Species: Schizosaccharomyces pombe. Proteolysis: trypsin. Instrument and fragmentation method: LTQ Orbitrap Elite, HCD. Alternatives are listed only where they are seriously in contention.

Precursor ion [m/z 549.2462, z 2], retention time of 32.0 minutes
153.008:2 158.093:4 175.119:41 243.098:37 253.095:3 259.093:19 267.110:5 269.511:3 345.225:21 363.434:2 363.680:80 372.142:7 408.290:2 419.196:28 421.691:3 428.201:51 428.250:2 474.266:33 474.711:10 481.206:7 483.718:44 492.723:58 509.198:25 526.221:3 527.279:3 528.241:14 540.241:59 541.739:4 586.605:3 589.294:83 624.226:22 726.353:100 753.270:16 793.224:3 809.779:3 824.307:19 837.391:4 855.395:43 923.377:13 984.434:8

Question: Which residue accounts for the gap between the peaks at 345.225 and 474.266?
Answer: Between the peaks lies a gap of 129.041, matching glutamate (E), for which the residue mass is 129.043.

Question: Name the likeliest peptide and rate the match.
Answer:
  (+42.01)-AEEHDEAVR 99%

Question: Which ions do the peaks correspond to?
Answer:
y1-NH3 158.09
y1 175.12
b2 243.10
internal HD 253.10
internal EE 259.09
internal EH 267.11
y3 345.23
y6^2 363.68
b3 372.14
y7-H2O^2 419.20
y7^2 428.20
y4 474.27
a4 481.21
y8-H2O^2 483.72
y8^2 492.72
b4 509.20
precursor-H2O^2 540.24
y5 589.29
b5 624.23
y6 726.35
b6 753.27
b7 824.31
y7-H2O 837.39
y7 855.40
b8 923.38
y8 984.43